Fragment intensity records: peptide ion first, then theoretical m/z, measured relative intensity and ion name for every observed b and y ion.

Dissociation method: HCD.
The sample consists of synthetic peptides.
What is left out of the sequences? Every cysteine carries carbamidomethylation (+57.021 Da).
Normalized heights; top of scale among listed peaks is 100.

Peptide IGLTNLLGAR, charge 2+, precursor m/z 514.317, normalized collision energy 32
* [171.113,23] b2
* [175.119,8] y1
* [246.156,3] y2
* [284.197,9] b3
* [303.178,34] y3
* [372.722,2] y7 2+
* [385.245,5] b4
* [416.262,51] y4
* [429.264,1] y8 2+
* [499.287,4] b5
* [529.346,25] y5
* [612.372,3] b6
* [643.389,60] y6
* [725.456,1] b7
* [744.436,100] y7
* [857.520,23] y8
* [914.542,99] y9

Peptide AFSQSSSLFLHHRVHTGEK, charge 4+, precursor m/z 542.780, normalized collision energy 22
* [147.113,1] y1
* [219.113,13] b2
* [306.145,2] b3
* [533.279,5] b14 3+
* [549.962,5] y14 3+
* [550.789,2] y9 2+
* [578.966,16] b15 3+
* [578.973,16] y15 3+
* [607.331,1] y10 2+
* [621.659,7] y16 3+
* [650.670,100] y17 3+
* [680.865,3] y11 2+
* [699.692,5] y18 3+
* [737.407,1] y12 2+
* [780.923,2] y13 2+
* [824.439,4] y14 2+
* [867.945,18] b15 2+
* [867.955,18] y15 2+

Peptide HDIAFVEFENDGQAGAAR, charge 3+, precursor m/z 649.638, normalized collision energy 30
* [175.119,15] y1
* [246.156,15] y2
* [253.093,18] b2
* [317.193,4] y3
* [342.179,5] b6 2+
* [366.177,17] b3
* [374.215,51] y4
* [406.701,4] b7 2+
* [437.214,26] b4
* [445.252,67] y5
* [573.310,13] y6
* [584.283,70] b5
* [630.332,73] y7
* [683.351,64] b6
* [745.359,35] y8
* [812.394,100] b7
* [859.402,68] y9
* [959.462,22] b8
* [988.444,27] y10
* [1088.505,13] b9
* [1135.513,12] y11

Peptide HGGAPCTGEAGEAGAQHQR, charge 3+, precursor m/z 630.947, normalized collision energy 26
* [175.119,29] y1
* [195.088,43] b2
* [303.178,36] y2
* [323.146,69] b4
* [348.680,44] y6 2+
* [384.199,60] y7 2+
* [434.174,43] b9 2+
* [440.236,27] y3
* [469.693,67] b10 2+
* [477.231,58] y9 2+
* [498.204,36] b11 2+
* [512.750,92] y10 2+
* [562.725,47] b12 2+
* [626.754,27] b14 2+
* [681.277,35] b7
* [696.354,100] y6
* [738.299,39] b8
* [767.391,75] y7
* [784.847,95] y15 2+
* [848.876,47] y17 2+
* [867.341,61] b9
* [877.387,92] y18 2+
* [896.433,38] y8
* [938.378,32] b10
* [953.455,87] y9
* [995.400,31] b11
* [1124.443,34] b12

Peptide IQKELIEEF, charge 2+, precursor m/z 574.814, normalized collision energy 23
* [166.086,70] y1
* [242.150,59] b2
* [295.129,31] y2
* [363.231,2] b6 2+
* [370.245,6] b3
* [424.171,33] y3
* [427.753,13] b7 2+
* [492.274,85] b8 2+
* [499.287,11] b4
* [518.271,12] y8 2+
* [537.255,15] y4
* [612.372,32] b5
* [650.340,4] y5
* [725.456,65] b6
* [779.382,7] y6
* [854.498,57] b7
* [907.477,100] y7
* [983.541,44] b8
* [1035.536,30] y8

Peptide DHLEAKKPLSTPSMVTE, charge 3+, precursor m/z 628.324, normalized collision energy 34
* [148.060,81] y1
* [249.108,100] y2
* [253.093,92] b2
* [366.177,34] b3
* [411.727,1] b7 2+
* [460.253,1] b8 2+
* [479.217,1] y4
* [495.220,16] b4
* [516.795,2] b9 2+
* [560.311,1] b10 2+
* [566.249,9] y5
* [566.257,9] b5
* [610.835,6] b11 2+
* [659.358,1] y12 2+
* [659.362,1] b12 2+
* [663.302,1] y6
* [694.876,2] y13 2+
* [702.878,12] b13 2+
* [759.398,8] y14 2+
* [768.398,15] b14 2+
* [817.932,4] b15 2+
* [822.447,3] b7
* [1032.584,2] b9
* [1061.518,1] y10
* [1220.663,1] b11

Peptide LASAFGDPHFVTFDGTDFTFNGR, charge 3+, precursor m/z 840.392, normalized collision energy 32
* [185.128,100] b2
* [272.160,33] b3
* [493.252,22] y4
* [594.299,42] y5
* [741.368,74] y6
* [856.395,30] y7
* [880.905,27] y15 2+
* [929.431,73] y16 2+
* [1014.464,61] y9
* [1015.456,42] y18 2+
* [1129.491,43] y10
* [1168.024,19] y21 2+
* [1276.559,44] y11
* [1377.607,88] y12
* [1476.675,59] y13
* [1623.744,47] y14

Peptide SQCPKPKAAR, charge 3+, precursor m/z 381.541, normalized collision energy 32
* [175.119,41] y1
* [216.098,19] b2
* [246.156,4] y2
* [271.674,15] y5 2+
* [317.193,10] y3
* [335.722,13] y6 2+
* [384.248,19] y7 2+
* [445.288,12] y4
* [464.263,24] y8 2+
* [542.341,100] y5
* [670.436,10] y6
* [767.489,9] y7

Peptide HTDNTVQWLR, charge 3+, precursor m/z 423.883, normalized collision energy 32
* [175.119,37] y1
* [234.596,1] b4 2+
* [237.645,1] y3 2+
* [239.114,17] b2
* [285.119,2] b5 2+
* [288.203,16] y2
* [301.674,1] y4 2+
* [354.141,11] b3
* [468.184,21] b4
* [474.282,31] y3
* [569.231,37] b5
* [602.341,100] y4
* [668.300,2] b6
* [701.409,5] y5
* [796.358,1] b7

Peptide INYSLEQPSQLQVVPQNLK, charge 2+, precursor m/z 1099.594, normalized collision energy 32
* [147.113,2] y1
* [228.134,16] b2
* [374.240,8] y3
* [391.198,6] b3
* [478.230,6] b4
* [599.351,100] y5
* [698.420,15] y6
* [720.356,4] b6
* [797.488,4] y7
* [848.415,5] b7
* [925.547,4] y8
* [1038.631,3] y9
* [1350.774,22] y12

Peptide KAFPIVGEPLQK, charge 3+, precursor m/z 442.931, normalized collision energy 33
* [147.113,10] y1
* [200.139,3] b2
* [222.634,1] b4 2+
* [243.158,12] y4 2+
* [275.171,25] y2
* [279.176,1] b5 2+
* [347.208,52] b3
* [388.255,11] y3
* [444.261,54] b4
* [470.269,2] b9 2+
* [485.308,100] y4
* [557.345,91] b5
* [614.351,6] y5
* [656.413,5] b6
* [671.372,71] y6
* [713.434,6] b7
* [770.441,30] y7
* [842.477,2] b8

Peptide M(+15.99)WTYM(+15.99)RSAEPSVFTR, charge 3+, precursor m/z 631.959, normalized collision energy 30
* [175.119,10] y1
* [276.167,2] y2
* [334.122,24] b2
* [353.698,36] y6 2+
* [423.235,11] y3
* [435.170,6] b3
* [494.704,1] b7 2+
* [522.303,7] y4
* [530.223,2] b8 2+
* [575.304,8] y10 2+
* [594.744,7] b9 2+
* [609.336,17] y5
* [648.822,8] y11 2+
* [706.388,71] y6
* [730.354,35] y12 2+
* [780.877,100] y13 2+
* [835.431,9] y7
* [873.917,19] y14 2+
* [906.468,6] y8
* [993.500,2] y9
* [1188.481,5] b9

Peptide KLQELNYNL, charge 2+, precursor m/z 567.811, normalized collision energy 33
* [132.102,34] y1
* [242.186,11] b2
* [246.145,30] y2
* [363.711,3] b6 2+
* [370.245,32] b3
* [409.208,3] y3
* [445.243,8] b7 2+
* [499.287,34] b4
* [502.264,2] b8 2+
* [612.372,49] b5
* [726.414,100] b6
* [889.478,51] b7
* [1003.521,20] b8

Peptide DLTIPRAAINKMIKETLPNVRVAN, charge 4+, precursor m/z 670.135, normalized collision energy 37
* [133.061,73] y1
* [229.118,58] b2
* [330.166,21] b3
* [385.219,18] y7 2+
* [441.761,8] y8 2+
* [442.252,9] b12 3+
* [540.303,10] b5
* [558.336,16] y5
* [669.387,14] b18 3+
* [672.379,29] y6
* [769.432,100] y7
* [783.458,10] y21 3+
* [783.463,10] b14 2+
* [817.141,13] y22 3+
* [882.516,12] y8
* [983.563,18] y9
* [1112.606,13] y10